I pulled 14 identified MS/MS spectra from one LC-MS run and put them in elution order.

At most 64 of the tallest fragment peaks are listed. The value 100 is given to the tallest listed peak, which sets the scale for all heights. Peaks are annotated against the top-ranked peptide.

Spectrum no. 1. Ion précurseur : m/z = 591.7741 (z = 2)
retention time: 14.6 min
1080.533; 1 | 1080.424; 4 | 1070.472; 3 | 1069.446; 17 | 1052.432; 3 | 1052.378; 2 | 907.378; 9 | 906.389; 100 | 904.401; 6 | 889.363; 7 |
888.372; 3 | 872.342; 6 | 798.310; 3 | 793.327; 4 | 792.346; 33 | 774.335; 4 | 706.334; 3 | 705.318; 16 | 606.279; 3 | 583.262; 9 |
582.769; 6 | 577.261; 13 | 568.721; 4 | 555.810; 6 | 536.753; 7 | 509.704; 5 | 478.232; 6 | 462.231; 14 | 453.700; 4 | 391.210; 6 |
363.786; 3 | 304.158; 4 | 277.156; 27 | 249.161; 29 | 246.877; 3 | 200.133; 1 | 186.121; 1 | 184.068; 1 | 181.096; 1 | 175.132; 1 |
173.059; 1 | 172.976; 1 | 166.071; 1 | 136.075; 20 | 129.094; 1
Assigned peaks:
136.075  imm Y
249.161  a2
277.156  b2
304.158  y2
453.700  y8^2+
462.231  y4
478.232  b4
577.261  y5
582.769  prec-18^2+
583.262  prec-17^2+
606.279  b5
705.318  y6
774.335  y7-18
792.346  y7
888.372  y8-18
889.363  y8-17
906.389  y8
1052.432  y9-17
1069.446  y9
ID: LYNSQDSAER [almost certain, 99%]
Order taken from the database: S7-A8, E9-R10

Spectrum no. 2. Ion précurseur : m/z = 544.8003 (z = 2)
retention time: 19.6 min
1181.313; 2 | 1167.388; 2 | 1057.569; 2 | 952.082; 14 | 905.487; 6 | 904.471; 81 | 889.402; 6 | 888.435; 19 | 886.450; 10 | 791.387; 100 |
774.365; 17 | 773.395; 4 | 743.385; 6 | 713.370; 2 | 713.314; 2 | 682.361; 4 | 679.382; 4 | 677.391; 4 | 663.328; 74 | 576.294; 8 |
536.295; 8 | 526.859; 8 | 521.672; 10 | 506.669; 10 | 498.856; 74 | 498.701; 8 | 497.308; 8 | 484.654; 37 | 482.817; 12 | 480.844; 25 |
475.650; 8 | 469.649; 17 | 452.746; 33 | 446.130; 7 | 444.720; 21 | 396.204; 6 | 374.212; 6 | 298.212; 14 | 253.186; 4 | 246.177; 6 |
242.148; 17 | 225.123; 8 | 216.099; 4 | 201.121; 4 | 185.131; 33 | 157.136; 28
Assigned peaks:
157.136  a2
185.131  b2
216.099  internal QS
242.148  internal LQ
298.212  b3
396.204  y7^2+
452.746  y8^2+
536.295  prec-17^2+
576.294  y5
663.328  y6
774.365  y7-17
791.387  y7
886.450  y8-18
904.471  y8
ID: AILQSDVQSK [highly likely, 90%]
Order taken from the database: A1-I2, D6-K10

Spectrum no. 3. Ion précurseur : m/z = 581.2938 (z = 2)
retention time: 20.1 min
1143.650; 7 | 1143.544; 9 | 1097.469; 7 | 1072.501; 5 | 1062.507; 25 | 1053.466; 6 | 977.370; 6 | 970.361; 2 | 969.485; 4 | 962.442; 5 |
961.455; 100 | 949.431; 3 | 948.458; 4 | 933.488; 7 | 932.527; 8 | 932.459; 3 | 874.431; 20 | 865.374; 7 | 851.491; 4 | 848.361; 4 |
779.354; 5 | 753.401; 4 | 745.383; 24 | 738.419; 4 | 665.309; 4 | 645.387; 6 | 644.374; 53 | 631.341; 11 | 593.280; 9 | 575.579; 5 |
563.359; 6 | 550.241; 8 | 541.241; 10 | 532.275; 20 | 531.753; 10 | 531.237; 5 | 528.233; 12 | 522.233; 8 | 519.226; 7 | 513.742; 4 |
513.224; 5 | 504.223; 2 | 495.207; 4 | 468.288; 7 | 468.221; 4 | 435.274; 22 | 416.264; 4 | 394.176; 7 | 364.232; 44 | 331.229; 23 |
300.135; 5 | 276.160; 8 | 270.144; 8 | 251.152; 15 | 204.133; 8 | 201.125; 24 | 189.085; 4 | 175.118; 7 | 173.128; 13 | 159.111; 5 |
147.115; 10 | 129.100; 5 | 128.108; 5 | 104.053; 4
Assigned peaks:
173.128  a2
175.118  y1
201.125  b2
270.144  b3-18
513.224  b5-18
531.237  b5
531.753  y9^2+
532.275  y4
631.341  y5
745.383  y6
874.431  y7
961.455  y8
1062.507  y9
ID: VTSENVDLER [almost certain, 99%]
Order taken from the database: D7-E9

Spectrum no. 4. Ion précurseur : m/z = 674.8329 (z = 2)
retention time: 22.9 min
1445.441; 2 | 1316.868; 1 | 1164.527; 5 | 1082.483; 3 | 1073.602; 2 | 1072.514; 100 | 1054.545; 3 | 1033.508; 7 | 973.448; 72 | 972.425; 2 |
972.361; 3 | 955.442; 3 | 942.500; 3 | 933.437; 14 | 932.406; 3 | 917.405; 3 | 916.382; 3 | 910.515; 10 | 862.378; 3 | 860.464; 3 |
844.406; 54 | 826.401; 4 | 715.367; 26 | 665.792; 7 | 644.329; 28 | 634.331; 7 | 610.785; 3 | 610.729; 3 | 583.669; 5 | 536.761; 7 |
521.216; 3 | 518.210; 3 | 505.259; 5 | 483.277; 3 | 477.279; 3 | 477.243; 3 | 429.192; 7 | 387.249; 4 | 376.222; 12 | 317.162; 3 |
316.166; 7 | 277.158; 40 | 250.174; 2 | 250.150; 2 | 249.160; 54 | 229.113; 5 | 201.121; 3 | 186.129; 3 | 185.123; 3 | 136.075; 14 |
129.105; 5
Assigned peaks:
136.075  imm Y
249.160  a2
277.158  b2
376.222  b3
505.259  b4
536.761  y10^2+
644.329  y6
715.367  y7
826.401  y8-18
844.406  y8
955.442  y9-18
973.448  y9
1072.514  y10
ID: YIVEEAPAEAEK [highly likely, 90%]
Order taken from the database: Y1-I2, P7-K12

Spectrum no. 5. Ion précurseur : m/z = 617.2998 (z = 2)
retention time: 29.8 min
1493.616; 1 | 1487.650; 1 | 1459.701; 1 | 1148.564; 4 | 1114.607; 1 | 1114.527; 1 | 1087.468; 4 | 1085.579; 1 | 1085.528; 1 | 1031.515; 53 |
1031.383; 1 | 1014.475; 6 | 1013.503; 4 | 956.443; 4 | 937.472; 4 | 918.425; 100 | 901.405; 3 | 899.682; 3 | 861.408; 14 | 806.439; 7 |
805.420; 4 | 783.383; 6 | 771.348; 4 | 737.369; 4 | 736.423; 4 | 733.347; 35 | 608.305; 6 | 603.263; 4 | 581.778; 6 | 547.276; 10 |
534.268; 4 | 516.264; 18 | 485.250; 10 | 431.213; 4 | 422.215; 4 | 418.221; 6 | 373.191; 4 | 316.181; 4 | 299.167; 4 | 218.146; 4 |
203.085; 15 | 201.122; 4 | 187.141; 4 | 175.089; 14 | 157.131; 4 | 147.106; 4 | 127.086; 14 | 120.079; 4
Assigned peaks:
175.089  a2
201.122  y2-17
203.085  b2
218.146  y2
373.191  b4
418.221  y4
431.213  y7^2+
485.250  internal LGQW
516.264  y9^2+
547.276  y5
581.778  y10^2+
608.305  prec-18^2+
733.347  y6
861.408  y7
901.405  y8-17
918.425  y8
1013.503  y9-18
1014.475  y9-17
1031.515  y9
1087.468  b10
ID: AMLGQWEEAAK [almost certain, 99%]
Order taken from the database: E8-A9

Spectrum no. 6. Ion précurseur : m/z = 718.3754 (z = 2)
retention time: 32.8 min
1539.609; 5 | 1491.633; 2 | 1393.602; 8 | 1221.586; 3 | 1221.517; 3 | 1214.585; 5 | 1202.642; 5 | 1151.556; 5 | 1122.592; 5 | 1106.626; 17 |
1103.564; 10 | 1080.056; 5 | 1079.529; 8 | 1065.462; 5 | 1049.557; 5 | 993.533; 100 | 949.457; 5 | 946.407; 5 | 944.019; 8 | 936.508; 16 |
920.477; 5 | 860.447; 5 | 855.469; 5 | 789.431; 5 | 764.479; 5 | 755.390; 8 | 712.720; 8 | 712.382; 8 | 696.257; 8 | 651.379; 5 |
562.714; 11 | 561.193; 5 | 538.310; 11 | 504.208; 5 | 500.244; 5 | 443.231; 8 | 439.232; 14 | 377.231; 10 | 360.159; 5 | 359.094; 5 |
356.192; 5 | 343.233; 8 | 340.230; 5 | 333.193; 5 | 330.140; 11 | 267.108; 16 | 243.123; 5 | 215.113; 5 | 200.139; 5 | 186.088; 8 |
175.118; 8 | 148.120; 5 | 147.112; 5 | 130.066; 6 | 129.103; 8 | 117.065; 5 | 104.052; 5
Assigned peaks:
117.065  a2
175.118  y1
330.140  b4
356.192  internal GGQL
439.232  y3
443.231  b5
500.244  b6
651.379  y5
936.508  y8
993.533  y9
1106.626  y10
ID: SGGQLGGDLLVTYR [highly likely, 90%]
Order taken from the database: S1-Q4, G7-L9, L10-V11, T12-Y13

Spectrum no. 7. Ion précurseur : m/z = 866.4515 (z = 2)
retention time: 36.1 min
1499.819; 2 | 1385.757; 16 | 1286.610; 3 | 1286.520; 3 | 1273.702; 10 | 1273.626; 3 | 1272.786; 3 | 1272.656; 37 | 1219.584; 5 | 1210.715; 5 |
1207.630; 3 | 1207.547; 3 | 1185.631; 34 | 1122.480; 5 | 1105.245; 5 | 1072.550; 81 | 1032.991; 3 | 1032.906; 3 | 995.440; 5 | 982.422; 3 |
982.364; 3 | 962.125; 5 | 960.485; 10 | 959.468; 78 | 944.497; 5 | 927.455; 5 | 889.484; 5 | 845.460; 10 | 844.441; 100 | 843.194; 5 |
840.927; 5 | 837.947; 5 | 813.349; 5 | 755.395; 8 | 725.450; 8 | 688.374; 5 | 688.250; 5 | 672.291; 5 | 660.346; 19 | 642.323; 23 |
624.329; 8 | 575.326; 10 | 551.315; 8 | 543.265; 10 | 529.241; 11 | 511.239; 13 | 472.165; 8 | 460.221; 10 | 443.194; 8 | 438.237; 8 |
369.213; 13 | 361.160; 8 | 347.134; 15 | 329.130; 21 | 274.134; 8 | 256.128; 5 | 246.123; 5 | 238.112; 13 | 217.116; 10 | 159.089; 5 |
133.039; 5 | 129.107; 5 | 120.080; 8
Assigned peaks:
329.130  b3-18
347.134  b3
460.221  b4
472.165  internal PGDSD
529.241  b5-18
642.323  b6-18
660.346  b6
844.441  y8
959.468  y9
1072.550  y10
1185.631  y11
1272.656  y12
1385.757  y13
ID: VSC[+57.0215]LSIIDPGDSDIIK [highly likely, 90%]
Order taken from the database: V1-C3, P9-K16

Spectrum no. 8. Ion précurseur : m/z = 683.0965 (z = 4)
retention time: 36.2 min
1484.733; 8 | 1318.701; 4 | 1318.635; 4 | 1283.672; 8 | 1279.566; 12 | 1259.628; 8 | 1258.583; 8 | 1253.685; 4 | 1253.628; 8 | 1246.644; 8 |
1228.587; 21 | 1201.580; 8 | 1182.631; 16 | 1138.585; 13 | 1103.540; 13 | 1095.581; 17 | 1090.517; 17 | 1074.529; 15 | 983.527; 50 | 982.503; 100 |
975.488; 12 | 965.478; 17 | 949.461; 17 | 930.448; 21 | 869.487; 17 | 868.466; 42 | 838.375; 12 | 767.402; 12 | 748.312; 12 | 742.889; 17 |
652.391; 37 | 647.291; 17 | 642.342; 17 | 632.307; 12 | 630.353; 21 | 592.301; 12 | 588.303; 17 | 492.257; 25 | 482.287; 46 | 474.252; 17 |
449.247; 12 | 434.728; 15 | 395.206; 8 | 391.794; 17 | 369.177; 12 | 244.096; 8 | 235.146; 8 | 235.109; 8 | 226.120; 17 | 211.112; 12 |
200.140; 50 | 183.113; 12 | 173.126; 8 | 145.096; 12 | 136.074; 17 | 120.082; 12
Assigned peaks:
120.082  imm F
200.140  a2
235.109  internal SF
434.728  y8^2+
482.287  y4
588.303  b10^2+
642.342  y12^2+
652.391  y6
767.402  y7
868.466  y8
965.478  y9-17
982.503  y9
1074.529  b9
1095.581  y10
1182.631  y11
1228.587  b11-18
1246.644  b11
1283.672  y12
ID: NLSFQHFTVTAAETSINTDGIHIGR [highly likely, 90%]
Order taken from the database: N1-V9, A12-E13, G20-I21, H22-R25

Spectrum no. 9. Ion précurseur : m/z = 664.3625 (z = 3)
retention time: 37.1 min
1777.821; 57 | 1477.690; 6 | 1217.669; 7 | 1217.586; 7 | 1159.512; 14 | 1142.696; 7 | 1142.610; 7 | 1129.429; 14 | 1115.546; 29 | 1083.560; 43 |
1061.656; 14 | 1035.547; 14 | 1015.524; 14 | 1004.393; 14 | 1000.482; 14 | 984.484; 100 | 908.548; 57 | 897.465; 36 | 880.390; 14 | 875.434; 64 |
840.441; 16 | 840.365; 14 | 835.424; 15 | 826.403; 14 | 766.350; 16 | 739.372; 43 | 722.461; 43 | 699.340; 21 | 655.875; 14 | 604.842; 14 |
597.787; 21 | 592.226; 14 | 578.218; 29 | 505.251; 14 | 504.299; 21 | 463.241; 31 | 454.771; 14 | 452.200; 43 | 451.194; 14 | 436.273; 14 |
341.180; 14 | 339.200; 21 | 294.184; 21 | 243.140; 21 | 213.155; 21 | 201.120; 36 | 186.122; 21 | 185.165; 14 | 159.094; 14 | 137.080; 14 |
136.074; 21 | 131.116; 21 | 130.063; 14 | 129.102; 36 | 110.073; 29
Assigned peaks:
129.102  y1-18
159.094  imm W
294.184  y2
339.200  b3-17
454.771  b8^2+
504.299  b9^2+
722.461  b7
739.372  y6
840.441  y7
897.465  y8
908.548  b8
984.484  y9
1083.560  y10
ID: INKPVVAWVSGTC[+57.0215]ATLFK [highly likely, 90%]
Order taken from the database: I1-A7, C13-L16, F17-K18

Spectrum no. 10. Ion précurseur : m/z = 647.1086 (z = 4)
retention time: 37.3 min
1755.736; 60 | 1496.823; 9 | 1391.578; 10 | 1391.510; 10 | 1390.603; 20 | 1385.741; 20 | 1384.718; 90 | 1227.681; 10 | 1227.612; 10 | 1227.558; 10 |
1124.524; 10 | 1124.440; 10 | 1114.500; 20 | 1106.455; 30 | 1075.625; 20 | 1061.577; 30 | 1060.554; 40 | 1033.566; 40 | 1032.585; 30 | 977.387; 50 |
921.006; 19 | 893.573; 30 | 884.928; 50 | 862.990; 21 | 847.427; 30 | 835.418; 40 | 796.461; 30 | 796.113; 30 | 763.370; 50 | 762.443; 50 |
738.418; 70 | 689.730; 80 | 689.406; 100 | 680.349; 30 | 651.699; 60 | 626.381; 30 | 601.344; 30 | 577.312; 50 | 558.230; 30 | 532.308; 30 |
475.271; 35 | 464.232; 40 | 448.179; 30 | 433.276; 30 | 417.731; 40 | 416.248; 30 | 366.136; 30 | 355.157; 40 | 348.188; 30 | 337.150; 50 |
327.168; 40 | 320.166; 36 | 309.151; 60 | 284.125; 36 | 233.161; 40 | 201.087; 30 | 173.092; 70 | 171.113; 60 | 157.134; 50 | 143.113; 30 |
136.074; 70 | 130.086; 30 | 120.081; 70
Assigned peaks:
120.081  imm F
130.086  y1-17
173.092  a2
201.087  b2
284.125  b3-18
355.157  b4-18
417.731  y7^2+
601.344  b11^2+
651.699  y17^3+
738.418  y19^3+
862.990  y15^2+
1060.554  y9
1384.718  y12
ID: EATAFLLDVLKPNLPEHAHLQTK [highly likely, 90%]
Order taken from the database: E1-A2, T3-A4, F5-L6, L7-D8, V9-K11, P12-L14, P15-E16, H17-K23

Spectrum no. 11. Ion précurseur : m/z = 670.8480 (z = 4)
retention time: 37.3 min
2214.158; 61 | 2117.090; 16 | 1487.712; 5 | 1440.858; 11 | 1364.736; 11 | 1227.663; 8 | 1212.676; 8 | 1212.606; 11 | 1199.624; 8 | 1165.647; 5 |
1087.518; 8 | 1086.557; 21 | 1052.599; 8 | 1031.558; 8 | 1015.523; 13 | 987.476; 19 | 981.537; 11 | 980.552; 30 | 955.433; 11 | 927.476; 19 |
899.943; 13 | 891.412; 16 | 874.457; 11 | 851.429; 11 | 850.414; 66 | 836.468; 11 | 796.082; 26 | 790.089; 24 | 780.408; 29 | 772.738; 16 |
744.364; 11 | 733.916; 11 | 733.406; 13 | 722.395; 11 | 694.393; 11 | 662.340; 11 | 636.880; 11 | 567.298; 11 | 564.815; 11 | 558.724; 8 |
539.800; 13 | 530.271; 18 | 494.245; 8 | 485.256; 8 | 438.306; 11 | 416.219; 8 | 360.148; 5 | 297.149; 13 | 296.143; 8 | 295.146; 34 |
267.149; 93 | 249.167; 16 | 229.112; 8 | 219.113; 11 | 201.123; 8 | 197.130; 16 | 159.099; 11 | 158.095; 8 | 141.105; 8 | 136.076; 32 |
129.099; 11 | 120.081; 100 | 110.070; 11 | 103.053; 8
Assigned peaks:
110.070  imm H
120.081  imm F
201.123  internal SL
219.113  internal FA
267.149  a2
295.146  b2
494.245  y8^2+
567.298  y4
796.082  y22^3+
850.414  y7
987.476  y8
1086.557  y9
1199.624  y10
2117.090  y19
2214.158  y20
ID: FFATPPIHGSLANQIVHPADLC[+57.0215]FK [highly likely, 90%]
Order taken from the database: A3-T4, P6-Q14, P18-D20, L21-K24

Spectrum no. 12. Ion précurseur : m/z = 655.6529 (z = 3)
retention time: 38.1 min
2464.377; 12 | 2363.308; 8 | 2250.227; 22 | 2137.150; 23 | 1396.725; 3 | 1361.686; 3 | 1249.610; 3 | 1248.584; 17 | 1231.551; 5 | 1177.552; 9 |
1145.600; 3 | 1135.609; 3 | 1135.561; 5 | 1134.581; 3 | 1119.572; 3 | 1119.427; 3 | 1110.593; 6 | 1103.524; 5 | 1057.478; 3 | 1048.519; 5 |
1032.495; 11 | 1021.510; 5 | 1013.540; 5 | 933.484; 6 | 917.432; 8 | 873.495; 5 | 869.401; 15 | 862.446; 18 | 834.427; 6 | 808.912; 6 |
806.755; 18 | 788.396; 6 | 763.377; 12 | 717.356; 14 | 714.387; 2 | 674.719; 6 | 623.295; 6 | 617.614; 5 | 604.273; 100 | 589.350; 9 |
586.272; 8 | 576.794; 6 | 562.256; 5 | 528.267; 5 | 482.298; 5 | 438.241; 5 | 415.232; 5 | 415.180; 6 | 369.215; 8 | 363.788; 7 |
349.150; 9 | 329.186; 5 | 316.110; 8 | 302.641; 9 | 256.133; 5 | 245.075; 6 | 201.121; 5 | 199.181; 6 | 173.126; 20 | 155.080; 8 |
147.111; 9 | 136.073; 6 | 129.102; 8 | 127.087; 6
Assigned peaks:
129.102  y1-18
136.073  imm Y
147.111  y1
201.121  y2-17
245.075  internal DE
302.641  y5^2+
349.150  b3
415.180  internal VADE
415.232  internal PIGF
586.272  y5-18
604.273  y5
717.356  y6
763.377  b7
788.396  y7
808.912  y15^2+
862.446  b8
917.432  y8
933.484  b9
1048.519  b10
1103.524  y10
1177.552  b11
1231.551  b12-17
1248.584  b12
1361.686  b13
ID: YANPIGFVADEALPEC[+57.0215]AK [almost certain, 99%]
Order taken from the database: Y1-N3, P4-F7, P14-A17

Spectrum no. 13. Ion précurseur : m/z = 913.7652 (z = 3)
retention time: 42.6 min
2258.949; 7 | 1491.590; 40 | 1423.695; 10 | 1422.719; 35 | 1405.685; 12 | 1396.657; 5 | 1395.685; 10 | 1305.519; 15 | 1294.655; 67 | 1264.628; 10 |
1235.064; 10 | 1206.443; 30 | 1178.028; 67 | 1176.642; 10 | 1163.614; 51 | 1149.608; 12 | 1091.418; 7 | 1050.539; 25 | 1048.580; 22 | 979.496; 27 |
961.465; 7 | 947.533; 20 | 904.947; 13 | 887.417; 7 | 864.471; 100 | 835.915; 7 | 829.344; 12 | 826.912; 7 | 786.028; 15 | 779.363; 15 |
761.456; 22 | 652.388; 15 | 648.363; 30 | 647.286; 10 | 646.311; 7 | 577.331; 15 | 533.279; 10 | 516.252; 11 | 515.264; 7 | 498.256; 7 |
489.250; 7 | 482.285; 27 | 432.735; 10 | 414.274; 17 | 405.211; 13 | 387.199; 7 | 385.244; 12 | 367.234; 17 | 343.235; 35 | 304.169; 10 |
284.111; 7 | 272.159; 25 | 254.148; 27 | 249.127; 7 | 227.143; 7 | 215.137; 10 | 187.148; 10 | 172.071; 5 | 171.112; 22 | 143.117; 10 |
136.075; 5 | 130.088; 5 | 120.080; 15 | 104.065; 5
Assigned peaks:
143.117  a2
171.112  b2
254.148  b3-18
272.159  b3
367.234  b4-18
385.244  b4
432.735  y8^2+
482.285  y4
652.388  y6
864.471  y8
979.496  y9
1050.539  y10
1149.608  y11
1178.028  y22^2+
1264.628  y12
1395.685  y13
ID: AVTLPGEGEIMDMMDVADPDAVHAVR [highly likely, 90%]
Order taken from the database: A1-V2, P5-M13, P19-D20, A21-V22, H23-R26

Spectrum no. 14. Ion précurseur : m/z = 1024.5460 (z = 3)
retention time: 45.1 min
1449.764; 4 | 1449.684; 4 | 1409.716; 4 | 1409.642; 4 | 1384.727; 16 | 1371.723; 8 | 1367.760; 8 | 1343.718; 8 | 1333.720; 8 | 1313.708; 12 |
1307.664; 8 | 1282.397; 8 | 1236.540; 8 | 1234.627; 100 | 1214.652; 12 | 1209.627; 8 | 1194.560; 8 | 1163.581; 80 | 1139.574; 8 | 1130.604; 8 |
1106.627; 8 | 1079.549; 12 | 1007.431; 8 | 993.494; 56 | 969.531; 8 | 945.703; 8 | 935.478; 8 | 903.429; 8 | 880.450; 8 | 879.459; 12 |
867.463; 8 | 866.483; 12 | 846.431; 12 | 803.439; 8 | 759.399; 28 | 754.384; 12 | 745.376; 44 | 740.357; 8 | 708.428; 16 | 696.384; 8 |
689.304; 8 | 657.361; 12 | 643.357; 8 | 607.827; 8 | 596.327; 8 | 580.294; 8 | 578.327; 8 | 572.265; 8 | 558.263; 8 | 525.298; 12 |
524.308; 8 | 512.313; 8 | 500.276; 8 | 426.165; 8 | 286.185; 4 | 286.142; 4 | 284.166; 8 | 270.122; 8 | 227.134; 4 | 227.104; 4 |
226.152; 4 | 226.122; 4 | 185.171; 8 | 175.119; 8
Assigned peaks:
286.142  internal TPS
512.313  b5
708.428  b7-18
745.376  y7
759.399  y15^2+
846.431  y8
866.483  b9-18
993.494  y9
1163.581  y11
1214.652  b12
1234.627  y12
1307.664  y27-17^2+
1313.708  b13
1333.720  y13
1384.727  b14
ID: IVDLATLTGAC[+57.0215]VVALGPSVAGIFTPSDDLAK [highly likely, 90%]
Order taken from the database: I1-A5, T6-V12, L15-G16, P17-S18, G21-I22, P25-K31

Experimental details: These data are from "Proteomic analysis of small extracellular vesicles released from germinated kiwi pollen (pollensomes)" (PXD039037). The origin of the sample is Actinidia chinensis. Extracellular vesicles (pollensomes) were isolated from the medium of kiwi pollen germinated in vitro and profiled by proteomics. The aim was to characterise the vesicle proteome and its markers such as ALIX homolog. EVs pelleted by ultracentrifugation (100000 g) from germination medium, lysed in RIPA, S-trap trypsin digestion, RP-HPLC (C18 microflow) on TripleTOF 6600+, data-dependent acquisition (Top 30). Recorded for this sample: material: extracellular vesicles from pollen; treatment: germinated pollen; medium: germination medium (10% sucrose, boric acid, calcium nitrate). Protease: trypsin. The instrument used was TripleTOF 6600.